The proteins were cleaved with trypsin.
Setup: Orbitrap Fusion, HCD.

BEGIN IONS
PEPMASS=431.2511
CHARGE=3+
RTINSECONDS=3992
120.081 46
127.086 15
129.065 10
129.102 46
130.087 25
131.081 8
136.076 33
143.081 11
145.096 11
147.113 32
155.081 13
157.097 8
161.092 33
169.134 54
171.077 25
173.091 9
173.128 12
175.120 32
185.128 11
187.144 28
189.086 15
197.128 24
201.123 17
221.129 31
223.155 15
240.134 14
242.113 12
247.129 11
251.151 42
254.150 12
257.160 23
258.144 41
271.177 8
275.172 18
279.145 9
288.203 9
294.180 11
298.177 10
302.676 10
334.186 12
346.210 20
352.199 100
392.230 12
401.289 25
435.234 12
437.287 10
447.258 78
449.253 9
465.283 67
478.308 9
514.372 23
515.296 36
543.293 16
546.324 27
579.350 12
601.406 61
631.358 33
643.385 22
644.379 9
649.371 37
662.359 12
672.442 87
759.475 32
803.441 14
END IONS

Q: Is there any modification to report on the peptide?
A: No modification to report.

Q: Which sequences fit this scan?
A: {"TIHLPSPVTAQK": "confident"}

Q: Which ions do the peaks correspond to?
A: 129.102 (y1-H2O+), 130.087 (y1-NH3+), 147.113 (y1+), 187.144 (a2+), 197.128 (b2-H2O+), 257.160 (y2-H2O+), 258.144 (y2-NH3+), 275.172 (y2+), 298.177 (int LPS), 334.186 (b3-H2O+), 346.210 (y3+), 352.199 (b3+), 435.234 (int HLPS), 437.287 (a4+), 447.258 (y4+), 465.283 (b4+), 546.324 (y5+), 631.358 (b6-H2O+), 643.385 (y6+), 649.371 (b6+)

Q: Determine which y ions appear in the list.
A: y1, y2, y3, y4, y5 and y6.

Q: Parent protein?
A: Elongation factor 2 (EEF2, P13639), residues 355 to 366.

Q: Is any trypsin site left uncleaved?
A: No missed sites.

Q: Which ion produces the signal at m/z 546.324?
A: mz=546.324; ion=y5+; description=the last 5 residues (VTAQK), charge 1+